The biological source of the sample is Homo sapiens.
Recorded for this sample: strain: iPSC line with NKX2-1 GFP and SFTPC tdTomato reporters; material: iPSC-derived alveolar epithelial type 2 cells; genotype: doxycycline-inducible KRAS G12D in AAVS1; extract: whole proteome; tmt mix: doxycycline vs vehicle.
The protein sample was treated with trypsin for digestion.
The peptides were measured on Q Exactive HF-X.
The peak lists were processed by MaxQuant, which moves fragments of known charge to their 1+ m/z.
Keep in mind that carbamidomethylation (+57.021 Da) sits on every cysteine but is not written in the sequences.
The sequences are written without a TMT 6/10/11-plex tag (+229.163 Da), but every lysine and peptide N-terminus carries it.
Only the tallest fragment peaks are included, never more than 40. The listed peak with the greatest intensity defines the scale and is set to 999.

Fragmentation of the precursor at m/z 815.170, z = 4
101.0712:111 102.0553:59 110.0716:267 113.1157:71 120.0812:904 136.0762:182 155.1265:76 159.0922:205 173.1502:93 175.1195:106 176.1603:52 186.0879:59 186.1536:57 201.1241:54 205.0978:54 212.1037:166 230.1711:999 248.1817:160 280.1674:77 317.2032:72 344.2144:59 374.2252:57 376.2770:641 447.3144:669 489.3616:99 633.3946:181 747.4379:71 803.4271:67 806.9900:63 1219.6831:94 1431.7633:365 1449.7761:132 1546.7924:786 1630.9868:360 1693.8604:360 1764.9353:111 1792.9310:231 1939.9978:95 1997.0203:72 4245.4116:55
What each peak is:
376.28  y1 +K
447.31  y2 +A
633.39  y3 +W
747.44  y4 +N
317.20  b1 +S
374.23  b2 +G
803.43  b6
1219.68  b9 +IFR
1431.76  b11 +PD
1546.79  b12 +N[+0.9840]
1693.86  b13 +F
1792.93  b14 +V
1940.00  b15 +F
1997.02  b16 +G
1764.94  a14
186.09  internal GQ
205.10  internal FG
101.07  imm Q
120.08  imm F
159.09  imm W
230.17  tag ion
Peptide call: SGPFGQIFRPDN[+0.9840]FVFGQSGAGNNWAK
ID confidence: high, 98%
Mods: deamidation on N12
Molecular formula: C144[13C]8H219N37[15N]2O41
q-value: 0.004
Neutral mass: 3256.651 Da